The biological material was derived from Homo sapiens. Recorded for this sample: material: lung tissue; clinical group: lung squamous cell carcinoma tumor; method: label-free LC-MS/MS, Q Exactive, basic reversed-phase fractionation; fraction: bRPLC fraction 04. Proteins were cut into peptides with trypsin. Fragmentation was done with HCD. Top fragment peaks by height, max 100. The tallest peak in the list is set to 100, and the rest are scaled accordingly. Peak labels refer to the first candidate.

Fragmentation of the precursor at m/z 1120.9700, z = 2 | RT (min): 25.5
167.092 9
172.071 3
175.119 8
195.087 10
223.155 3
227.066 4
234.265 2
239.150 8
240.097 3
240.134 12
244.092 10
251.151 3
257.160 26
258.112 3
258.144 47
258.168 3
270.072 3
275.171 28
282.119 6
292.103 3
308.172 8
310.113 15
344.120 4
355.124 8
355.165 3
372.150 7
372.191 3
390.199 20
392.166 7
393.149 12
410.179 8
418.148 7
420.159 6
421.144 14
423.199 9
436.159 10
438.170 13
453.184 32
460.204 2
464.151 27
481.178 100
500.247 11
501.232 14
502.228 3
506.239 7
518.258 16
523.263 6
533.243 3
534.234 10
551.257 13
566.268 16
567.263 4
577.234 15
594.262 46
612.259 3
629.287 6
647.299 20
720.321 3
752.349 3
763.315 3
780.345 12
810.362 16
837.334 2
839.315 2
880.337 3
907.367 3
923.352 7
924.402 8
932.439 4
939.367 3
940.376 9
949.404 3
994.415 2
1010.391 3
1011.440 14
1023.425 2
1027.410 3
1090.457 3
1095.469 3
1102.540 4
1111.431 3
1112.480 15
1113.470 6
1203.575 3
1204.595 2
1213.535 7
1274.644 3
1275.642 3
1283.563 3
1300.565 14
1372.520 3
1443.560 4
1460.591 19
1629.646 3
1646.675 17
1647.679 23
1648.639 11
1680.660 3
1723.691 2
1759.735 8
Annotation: y2 +QK at 275.171 | y3 +D at 390.199 | y4 +Q at 518.258 | y5 +E at 647.299 | y6 +Y at 810.362 | y7 +N at 924.402 | y8 +S at 1011.440 | y9 +T at 1112.480 | y10 +T at 1213.535 | y11 +S at 1300.565 | y12 +C[Carbamidomethyl] at 1460.591 | y13 +W at 1646.675 | y14 +L at 1759.735 | b1 +[Carbamyl]-Q at 172.071 | b3 +DG at 344.120 | b4 +H at 481.178 | b5 +L at 594.262 | b6 +W at 780.345 | b7 +C[Carbamidomethyl] at 940.376 | b8 +S at 1027.410 | y2-H2O at 257.160 | y2-NH3 at 258.144 | y3-H2O at 372.191 | y4-H2O at 500.247 | y4-NH3 at 501.232 | y5-H2O at 629.287 | y7-NH3 at 907.367 | y8-NH3 at 994.415 | y9-NH3 at 1095.469 | y12-NH3 at 1443.560 | y13-NH3 at 1629.646 | b2-NH3 at 270.072 | b4-NH3 at 464.151 | b5-NH3 at 577.234 | b6-NH3 at 763.315 | b7-NH3 at 923.352 | b8-NH3 at 1010.391 | b9-NH3 at 1111.431 | a4 at 453.184 | a5 at 566.268 | a6 at 752.349 | internal GH-CO at 167.092 | internal GH at 195.087 | internal HL-CO at 223.155 | internal QD at 244.092 | internal HL at 251.151 | internal GHL at 308.172 | internal DGH at 310.113 | internal QDQ at 372.150 | internal DGHL at 423.199 | internal LWC[Carbamidomethyl] at 460.204 | y13 isotope at 1647.679
First choice: [Carbamyl]-QDGHLWC[Carbamidomethyl]STTSNYEQDQK picked at isotope +1
ID confidence: 90%
Chemical formula: C92H134N28O36S
Bonds covered: 15 of 17
Taxon: Homo sapiens
Order not fixed by the main ion series: D2-G3, Q17-K18